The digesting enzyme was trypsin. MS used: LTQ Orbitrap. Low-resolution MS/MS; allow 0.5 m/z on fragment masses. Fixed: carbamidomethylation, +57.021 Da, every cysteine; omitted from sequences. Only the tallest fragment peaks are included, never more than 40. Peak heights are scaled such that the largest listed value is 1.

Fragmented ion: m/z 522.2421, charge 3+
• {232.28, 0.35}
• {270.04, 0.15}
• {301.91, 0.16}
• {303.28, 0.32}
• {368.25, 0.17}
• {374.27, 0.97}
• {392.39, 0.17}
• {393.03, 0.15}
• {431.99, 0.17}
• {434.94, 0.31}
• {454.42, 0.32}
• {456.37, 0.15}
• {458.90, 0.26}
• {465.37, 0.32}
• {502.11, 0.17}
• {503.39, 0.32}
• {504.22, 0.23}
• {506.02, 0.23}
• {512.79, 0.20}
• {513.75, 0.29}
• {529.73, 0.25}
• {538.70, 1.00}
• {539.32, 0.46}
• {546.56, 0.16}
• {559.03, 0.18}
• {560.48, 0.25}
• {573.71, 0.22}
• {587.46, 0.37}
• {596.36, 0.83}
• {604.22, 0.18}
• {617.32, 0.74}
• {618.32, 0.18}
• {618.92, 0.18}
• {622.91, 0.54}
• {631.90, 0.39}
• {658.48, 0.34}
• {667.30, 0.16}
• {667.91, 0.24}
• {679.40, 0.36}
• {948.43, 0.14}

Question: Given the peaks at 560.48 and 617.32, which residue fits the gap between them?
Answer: The match is glycine (G): gap 56.84, residue mass 57.02.

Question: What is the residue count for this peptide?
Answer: Residue count: 15.

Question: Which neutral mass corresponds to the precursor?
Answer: 1563.704 Da, from (m/z − 1.00728) × 3.

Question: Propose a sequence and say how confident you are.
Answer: LRLT[+79.9663]DPGDGADAAGR
Assignment confidence: 0.99

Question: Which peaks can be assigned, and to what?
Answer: 232.28: y(2), 303.28: y(3), 368.25: b(7)-H3PO4++, 374.27: y(4), 454.42: b(9)-H3PO4++, 503.39: b(9)++, 538.70: b(10)++, 560.48: y(6), 587.46: b(11)-H2O++, 596.36: b(11)++, 617.32: y(7), 618.32: y(7) isotope, 622.91: b(12)-H2O++, 631.90: b(12)++, 658.48: b(13)-H2O++, 667.30: b(13)++, 679.40: b(5), 948.43: b(8)

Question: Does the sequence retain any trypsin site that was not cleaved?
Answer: The number of missed sites is 1: after R2.